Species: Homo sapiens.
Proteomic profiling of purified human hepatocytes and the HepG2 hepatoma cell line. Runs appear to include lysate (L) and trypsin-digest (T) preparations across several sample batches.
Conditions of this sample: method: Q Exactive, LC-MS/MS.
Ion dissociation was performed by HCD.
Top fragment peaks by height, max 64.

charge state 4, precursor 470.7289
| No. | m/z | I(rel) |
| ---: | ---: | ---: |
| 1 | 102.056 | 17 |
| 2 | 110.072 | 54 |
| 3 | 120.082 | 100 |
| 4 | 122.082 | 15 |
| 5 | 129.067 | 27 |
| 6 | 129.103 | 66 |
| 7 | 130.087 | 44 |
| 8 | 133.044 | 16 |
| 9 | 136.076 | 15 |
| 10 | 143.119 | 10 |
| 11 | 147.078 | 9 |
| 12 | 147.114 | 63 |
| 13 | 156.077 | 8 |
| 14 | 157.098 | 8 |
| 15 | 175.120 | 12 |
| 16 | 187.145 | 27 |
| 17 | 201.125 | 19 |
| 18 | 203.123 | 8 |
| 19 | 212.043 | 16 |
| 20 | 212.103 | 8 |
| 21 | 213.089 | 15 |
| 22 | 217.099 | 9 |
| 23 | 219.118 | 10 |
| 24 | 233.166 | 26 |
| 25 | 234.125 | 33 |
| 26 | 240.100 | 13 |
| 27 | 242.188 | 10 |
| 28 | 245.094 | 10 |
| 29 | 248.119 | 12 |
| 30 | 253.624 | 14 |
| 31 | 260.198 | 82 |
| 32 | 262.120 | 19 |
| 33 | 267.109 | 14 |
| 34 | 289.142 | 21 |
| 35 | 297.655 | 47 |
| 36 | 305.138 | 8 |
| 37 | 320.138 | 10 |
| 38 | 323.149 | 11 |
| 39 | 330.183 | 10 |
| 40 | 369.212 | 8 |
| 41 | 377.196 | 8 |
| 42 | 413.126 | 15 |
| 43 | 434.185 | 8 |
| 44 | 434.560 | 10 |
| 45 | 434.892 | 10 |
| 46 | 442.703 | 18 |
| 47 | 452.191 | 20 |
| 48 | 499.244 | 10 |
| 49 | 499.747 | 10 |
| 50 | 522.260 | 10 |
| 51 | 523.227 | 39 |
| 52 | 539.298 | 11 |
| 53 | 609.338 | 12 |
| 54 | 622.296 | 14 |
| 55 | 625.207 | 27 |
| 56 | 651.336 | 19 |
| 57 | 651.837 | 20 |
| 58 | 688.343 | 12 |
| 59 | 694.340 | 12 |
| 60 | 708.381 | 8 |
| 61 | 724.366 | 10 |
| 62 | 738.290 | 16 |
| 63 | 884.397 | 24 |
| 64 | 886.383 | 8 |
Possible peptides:
1. GQHEAVNFIC(cam)DHPDIK: 99%
Mods: carbamidomethylation on C10; Molecular formula: C81H122N24O26S; Calculated mass: 1878.8683 Da; Precursor mass error: +9.7 ppm; Intensity explained: 55%; Taxon: Homo sapiens
Annotated peaks: 120.082: immonium F, 260.198: y2, 129.103: y1-H2O, 147.114: y1, 110.072: immonium H, 130.087: y1-NH3, 523.227: b5, 884.397: y7, 452.191: b4, 262.120: b5(2+), 442.703: y7(2+), 102.056: immonium E, 133.044: immonium C(cam), 413.126: internal C(cam)DH, 213.089: internal PD, 267.109: internal HE, 622.296: b6, 609.338: y5, 323.149: b3, 242.188: y2-H2O, 499.747: y8(2+)+i, 724.366: y6, 499.244: y8(2+), 434.185: b4-H2O, 305.138: b3-H2O